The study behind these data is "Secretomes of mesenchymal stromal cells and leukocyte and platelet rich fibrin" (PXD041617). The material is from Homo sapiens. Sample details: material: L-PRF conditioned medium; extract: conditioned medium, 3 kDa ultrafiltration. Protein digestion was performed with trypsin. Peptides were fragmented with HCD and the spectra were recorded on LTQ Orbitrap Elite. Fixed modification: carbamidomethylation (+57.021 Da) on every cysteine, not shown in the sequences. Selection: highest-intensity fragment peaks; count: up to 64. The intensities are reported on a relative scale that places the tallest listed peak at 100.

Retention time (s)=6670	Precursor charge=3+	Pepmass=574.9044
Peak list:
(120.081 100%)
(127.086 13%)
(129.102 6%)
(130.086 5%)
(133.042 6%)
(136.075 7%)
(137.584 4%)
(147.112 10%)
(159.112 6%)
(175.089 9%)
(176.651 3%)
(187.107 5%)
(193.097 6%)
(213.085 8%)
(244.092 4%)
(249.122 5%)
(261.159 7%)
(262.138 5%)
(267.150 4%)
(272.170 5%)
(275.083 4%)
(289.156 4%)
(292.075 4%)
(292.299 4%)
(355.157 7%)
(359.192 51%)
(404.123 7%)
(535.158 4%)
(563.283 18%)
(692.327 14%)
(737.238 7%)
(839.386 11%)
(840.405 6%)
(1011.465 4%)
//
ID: AMMCNEFFEGFPDK
Conf.: confident
Competing matches: -
Chemical formula: C76H107N17O23S3 | Precursor mass error: +1.5 ppm | Explained intensity: 74% | Species: Homo sapiens | Measured neutral mass: 1721.691 Da | Peptide ends: one end was not made by the enzyme | Residues whose order the peaks leave open: A1-E6, G10-F11
Assignments:
m/z 147.112: y1
m/z 262.138: y2
m/z 359.192: y3
m/z 563.283: y5
m/z 692.327: y6
m/z 839.386: y7
m/z 737.238: b6
m/z 129.102: y1-H2O
m/z 130.086: y1-NH3
m/z 175.089: a2
m/z 213.085: int PD
m/z 244.092: int NE
m/z 275.083: int CN
m/z 292.075: int MC
m/z 404.123: int CNE
m/z 120.081: Imm-F
m/z 133.042: Imm-C(cam)